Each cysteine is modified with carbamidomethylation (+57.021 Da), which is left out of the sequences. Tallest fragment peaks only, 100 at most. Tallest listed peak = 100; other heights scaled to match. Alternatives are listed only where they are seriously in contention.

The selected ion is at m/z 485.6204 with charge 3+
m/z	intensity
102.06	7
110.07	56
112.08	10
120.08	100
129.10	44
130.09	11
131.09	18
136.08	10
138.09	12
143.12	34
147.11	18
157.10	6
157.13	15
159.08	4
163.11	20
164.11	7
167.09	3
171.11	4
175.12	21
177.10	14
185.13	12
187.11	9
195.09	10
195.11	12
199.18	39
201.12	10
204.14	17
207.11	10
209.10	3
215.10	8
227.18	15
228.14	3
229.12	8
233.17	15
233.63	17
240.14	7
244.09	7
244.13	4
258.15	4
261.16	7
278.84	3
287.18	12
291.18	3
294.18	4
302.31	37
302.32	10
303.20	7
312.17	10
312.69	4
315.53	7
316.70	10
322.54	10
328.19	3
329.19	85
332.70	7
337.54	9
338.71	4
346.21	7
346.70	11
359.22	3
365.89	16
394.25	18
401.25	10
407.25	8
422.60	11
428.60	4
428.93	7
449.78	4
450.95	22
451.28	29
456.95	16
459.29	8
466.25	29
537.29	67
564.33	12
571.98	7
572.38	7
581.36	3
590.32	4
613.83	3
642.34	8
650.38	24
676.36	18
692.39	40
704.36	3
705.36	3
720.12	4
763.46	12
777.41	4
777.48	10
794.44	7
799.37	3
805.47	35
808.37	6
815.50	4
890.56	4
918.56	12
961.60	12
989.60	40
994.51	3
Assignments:
110.07 → H immonium
120.08 → F immonium
157.13 → internal-LA-CO
175.12 → y1
185.13 → internal-LA
199.18 → internal-LL-CO
209.10 → internal-AH
227.18 → internal-LL
233.17 → internal-IF-CO
233.63 → y4^2
261.16 → internal-IF
312.17 → y3-NH3
329.19 → y3
346.70 → b5^2
466.25 → y4
537.29 → y5
564.33 → b4
650.38 → y6
692.39 → b5
763.46 → y7
777.48 → a6
805.47 → b6
890.56 → a7
918.56 → b7
961.60 → a8
989.60 → b8
Candidate peptides:
  FRIFQLLAHPGR [98%]
Backbone bonds with an ion: 7 of 11; Protein: NLR family pyrin domain containing 8 (NLRP8, E1BL33); Position in protein: 538-549; Species: Bos taurus

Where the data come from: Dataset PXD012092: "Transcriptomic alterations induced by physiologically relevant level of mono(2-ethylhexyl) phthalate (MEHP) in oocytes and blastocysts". The origin of the sample is Bos taurus. Pooled oocytes lysed in 8 M urea, reduced, alkylated, trypsin digested, desalted on Oasis HLB; nanoAcquity UPLC with a T3 HSS C18 column and a 155 min gradient; Q Exactive HF, DDA Top20. The sample: material: in vitro matured oocytes (pool of 200). The sample was digested using trypsin.